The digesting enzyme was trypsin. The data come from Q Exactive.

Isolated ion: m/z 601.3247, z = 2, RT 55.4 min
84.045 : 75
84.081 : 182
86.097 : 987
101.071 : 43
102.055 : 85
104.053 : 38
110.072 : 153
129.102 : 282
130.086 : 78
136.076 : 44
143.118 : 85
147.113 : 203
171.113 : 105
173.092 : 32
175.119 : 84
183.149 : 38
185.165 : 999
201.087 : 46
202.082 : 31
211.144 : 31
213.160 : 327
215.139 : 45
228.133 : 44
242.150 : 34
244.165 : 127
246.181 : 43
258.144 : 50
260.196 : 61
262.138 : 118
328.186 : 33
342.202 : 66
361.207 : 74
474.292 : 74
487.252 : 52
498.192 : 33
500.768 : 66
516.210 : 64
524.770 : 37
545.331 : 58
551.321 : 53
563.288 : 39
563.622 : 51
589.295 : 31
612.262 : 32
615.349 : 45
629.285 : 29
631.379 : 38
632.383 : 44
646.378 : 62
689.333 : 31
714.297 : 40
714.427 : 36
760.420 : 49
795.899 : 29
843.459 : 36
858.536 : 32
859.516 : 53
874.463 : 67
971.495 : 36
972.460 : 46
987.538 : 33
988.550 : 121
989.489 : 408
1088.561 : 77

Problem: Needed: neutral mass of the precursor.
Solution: The neutral mass is 1200.635 Da, from (m/z − 1.00728) × 2.

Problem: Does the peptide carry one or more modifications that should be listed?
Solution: Nope.

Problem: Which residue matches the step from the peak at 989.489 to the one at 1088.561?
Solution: The observed gap, 99.072, agrees with the residue mass of valine (V), 99.068.

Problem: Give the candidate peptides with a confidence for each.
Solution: LVDNNTALVDK
Match confidence: firm

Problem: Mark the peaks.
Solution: 147.11 y1 | 262.14 y2 | 361.21 y3 | 474.29 y4 | 545.33 y5 | 646.38 y6 | 760.42 y7 | 874.46 y8 | 989.49 y9 | 1088.56 y10 | 213.16 b2 | 328.19 b3 | 129.10 y1-H2O | 130.09 y1-NH3 | 972.46 y9-NH3 | 185.17 a2 | 173.09 internal TA | 84.08 imm(K-NH3) | 86.10 imm(L/I)

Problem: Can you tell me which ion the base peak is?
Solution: At m/z 185.165 the ion is a2, which denotes the first 2 residues (LV), charge 1+, minus CO.

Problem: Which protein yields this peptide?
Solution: Microtubule-associated tumor suppressor 1 (MTUS1, Q9ULD2, Homo sapiens), residues 1167 to 1177; number of other genes with the same peptide: 1.